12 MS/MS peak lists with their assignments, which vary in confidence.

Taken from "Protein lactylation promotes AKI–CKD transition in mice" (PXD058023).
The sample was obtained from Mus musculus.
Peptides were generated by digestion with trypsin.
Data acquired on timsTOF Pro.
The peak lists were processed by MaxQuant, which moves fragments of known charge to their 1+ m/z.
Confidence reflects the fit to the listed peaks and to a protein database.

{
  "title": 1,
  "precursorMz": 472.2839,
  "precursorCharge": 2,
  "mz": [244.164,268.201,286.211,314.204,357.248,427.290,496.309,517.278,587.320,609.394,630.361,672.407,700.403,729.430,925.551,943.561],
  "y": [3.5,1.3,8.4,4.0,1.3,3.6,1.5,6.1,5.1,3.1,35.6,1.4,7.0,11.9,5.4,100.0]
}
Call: K[hydroxyisobutyryl]VIC[Carbamidomethyl]IPK 0.90
Peak identities:
244.164 → y2
286.211 → a2
314.204 → b2
357.248 → y3
427.290 → b3
517.278 → y4
587.320 → b4
630.361 → y5
672.407 → a5
700.403 → b5
729.430 → y6
943.561 → p

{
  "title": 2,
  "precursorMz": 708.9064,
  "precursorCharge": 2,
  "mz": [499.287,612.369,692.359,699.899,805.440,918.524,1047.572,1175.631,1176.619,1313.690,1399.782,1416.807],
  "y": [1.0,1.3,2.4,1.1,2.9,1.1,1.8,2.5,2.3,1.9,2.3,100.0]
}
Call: LKQELLEK[hydroxyisobutyryl]SSR 0.35
Peak identities:
499.287 → b4
612.369 → b5
692.359 → y5
699.899 → p-H2O++
805.440 → y6
918.524 → y7
1047.572 → y8
1175.631 → y9
1416.807 → p

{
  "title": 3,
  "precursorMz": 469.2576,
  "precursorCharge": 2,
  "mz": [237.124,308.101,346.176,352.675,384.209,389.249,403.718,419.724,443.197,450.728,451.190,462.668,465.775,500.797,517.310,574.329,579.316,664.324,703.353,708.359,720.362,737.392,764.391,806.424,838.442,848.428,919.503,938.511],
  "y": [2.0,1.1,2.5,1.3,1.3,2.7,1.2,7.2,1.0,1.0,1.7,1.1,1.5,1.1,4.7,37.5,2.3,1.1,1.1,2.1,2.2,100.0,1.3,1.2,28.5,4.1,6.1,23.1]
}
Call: VTYGQK[hydroxyisobutyryl]R 0.90
Peak identities:
346.176 → b3-H2O
389.249 → y2
419.724 → y6++
517.310 → y3
574.329 → y4
720.362 → y5-NH3
737.392 → y5
838.442 → y6

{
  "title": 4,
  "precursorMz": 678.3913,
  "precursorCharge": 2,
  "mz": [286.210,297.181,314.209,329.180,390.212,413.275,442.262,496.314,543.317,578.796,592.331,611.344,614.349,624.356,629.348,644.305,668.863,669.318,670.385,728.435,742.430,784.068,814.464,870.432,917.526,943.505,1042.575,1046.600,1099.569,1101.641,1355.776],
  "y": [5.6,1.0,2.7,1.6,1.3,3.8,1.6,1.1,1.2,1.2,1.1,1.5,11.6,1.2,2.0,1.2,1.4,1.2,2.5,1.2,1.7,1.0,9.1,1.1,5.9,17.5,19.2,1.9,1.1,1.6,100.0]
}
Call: K[Lactyl]LVESLPQEIK 0.75
Peak identities:
286.210 → a2
297.181 → b2-NH3
314.209 → b2
413.275 → b3
611.344 → b5-H2O
614.349 → y5
629.348 → b5
742.430 → b6
814.464 → y7
943.505 → y8
1042.575 → y9
1355.776 → p

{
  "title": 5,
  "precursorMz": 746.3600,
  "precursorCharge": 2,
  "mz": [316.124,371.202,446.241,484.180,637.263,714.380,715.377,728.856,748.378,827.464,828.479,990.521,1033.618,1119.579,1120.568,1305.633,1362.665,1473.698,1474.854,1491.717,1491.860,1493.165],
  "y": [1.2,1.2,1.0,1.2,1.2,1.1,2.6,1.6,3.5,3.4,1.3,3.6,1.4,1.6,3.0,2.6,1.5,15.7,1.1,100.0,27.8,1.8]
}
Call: EGWEYLK[hydroxyisobutyryl]EHSK 0.40
Peak identities:
371.202 → y3
484.180 → b4-H2O
714.380 → y5
827.464 → y6
990.521 → y7
1119.579 → y8
1305.633 → y9
1362.665 → y10
1491.717 → p

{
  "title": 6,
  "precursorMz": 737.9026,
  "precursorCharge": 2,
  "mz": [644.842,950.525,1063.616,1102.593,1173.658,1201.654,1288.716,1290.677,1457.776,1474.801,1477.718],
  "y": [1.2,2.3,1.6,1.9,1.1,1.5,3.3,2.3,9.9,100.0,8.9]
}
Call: WPQLSK[hydroxyisobutyryl]FNQLK 0.30 or WPQLSKFNQLK[hydroxyisobutyryl] 0.05
The fragments leave the site open.
Peak identities, taking the likeliest candidate:
950.525 → y7
1063.616 → y8
1173.658 → y9-H2O
1288.716 → y10
1474.801 → p

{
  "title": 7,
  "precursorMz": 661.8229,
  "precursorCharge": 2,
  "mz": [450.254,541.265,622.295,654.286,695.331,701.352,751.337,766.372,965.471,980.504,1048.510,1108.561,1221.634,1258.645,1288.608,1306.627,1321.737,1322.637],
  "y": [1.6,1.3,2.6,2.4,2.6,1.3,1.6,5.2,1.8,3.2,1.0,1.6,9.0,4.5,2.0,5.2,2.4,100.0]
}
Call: PLM[Oxidation]K[hydroxyisobutyryl]EGDFQR 0.40
Peak identities:
622.295 → y5
701.352 → b5
751.337 → y6
965.471 → y7
1048.510 → y8-CH4SO
1322.637 → p

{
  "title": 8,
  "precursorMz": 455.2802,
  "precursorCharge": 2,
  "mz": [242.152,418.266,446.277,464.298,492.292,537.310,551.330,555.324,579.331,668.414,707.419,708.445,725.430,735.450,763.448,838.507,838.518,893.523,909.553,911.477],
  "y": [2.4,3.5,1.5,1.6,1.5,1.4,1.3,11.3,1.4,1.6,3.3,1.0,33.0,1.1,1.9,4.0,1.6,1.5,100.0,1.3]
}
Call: ALGLHGK[hydroxyisobutyryl]K 0.90
Peak identities:
242.152 → b3
418.266 → y3
446.277 → p-H2O++
464.298 → a5
492.292 → b5
555.324 → y4
668.414 → y5
725.430 → y6
735.450 → a7
763.448 → b7
838.518 → y7
909.553 → p

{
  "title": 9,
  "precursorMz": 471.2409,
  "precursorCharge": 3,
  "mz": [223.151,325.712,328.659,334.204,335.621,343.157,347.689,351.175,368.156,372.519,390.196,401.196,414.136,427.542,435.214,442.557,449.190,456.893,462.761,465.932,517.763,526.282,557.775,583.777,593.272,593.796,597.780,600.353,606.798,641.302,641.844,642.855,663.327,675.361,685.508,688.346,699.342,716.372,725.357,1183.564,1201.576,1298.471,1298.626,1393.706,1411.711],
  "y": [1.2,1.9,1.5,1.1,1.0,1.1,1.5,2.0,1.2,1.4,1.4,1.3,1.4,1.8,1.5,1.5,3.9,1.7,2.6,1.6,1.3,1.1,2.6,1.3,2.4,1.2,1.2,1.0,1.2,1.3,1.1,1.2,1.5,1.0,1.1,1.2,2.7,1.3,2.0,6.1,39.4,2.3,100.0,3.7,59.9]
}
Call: LPSSNK[hydroxyisobutyryl]IHNC[Carbamidomethyl]R 0.85
Peak identities:
401.196 → y9+++
449.190 → y3
557.775 → y8++
641.302 → y10-NH3++
699.342 → y5
1183.564 → y9-H2O
1201.576 → y9
1298.626 → y10
1411.711 → p

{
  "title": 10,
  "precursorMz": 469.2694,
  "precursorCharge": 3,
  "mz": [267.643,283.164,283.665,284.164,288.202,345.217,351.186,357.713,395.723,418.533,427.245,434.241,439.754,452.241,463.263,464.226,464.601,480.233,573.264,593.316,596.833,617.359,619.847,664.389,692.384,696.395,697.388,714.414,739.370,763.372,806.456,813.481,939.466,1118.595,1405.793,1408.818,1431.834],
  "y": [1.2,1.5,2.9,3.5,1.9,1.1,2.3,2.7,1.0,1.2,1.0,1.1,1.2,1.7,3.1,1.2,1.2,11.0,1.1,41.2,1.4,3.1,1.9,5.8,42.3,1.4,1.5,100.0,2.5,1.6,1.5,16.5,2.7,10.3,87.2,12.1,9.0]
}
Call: GRHEIVPK[hydroxyisobutyryl]DIR 0.85
Peak identities:
288.202 → y2
351.186 → b3
357.713 → y5++
463.263 → p-H2O+++
480.233 → b4
593.316 → b5
596.833 → y9++
617.359 → y4
664.389 → a6
692.384 → b6
696.395 → y5-H2O
697.388 → y5-NH3
714.414 → y5
813.481 → y6
1118.595 → b9
1405.793 → p

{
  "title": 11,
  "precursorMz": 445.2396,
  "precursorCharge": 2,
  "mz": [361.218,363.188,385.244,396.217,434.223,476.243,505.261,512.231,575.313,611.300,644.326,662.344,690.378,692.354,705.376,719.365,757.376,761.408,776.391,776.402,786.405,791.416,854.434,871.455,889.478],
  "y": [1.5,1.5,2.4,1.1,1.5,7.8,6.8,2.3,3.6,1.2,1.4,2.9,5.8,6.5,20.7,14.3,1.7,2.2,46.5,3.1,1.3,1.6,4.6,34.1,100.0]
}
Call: QAK[hydroxyisobutyryl]DVSR 0.40
Peak identities:
361.218 → y3
396.217 → b3-H2O
476.243 → y4
512.231 → b4-NH3
611.300 → b5-NH3
690.378 → y5
761.408 → y6
889.478 → p

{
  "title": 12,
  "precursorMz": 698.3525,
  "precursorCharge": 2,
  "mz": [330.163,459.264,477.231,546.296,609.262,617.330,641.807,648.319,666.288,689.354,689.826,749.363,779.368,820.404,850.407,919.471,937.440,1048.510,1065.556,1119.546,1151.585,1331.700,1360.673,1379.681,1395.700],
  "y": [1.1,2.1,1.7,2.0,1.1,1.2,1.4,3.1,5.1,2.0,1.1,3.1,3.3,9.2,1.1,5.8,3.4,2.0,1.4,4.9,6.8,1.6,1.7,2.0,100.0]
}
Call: LMK[hydroxyisobutyryl]SAIGEGM[Oxidation]TR 0.85
Peak identities:
459.264 → b3
546.296 → b4
609.262 → y5
617.330 → b5
641.807 → y11++
666.288 → y6
689.354 → p-H2O++
779.368 → y7
850.407 → y8
937.440 → y9
1151.585 → y10
1395.700 → p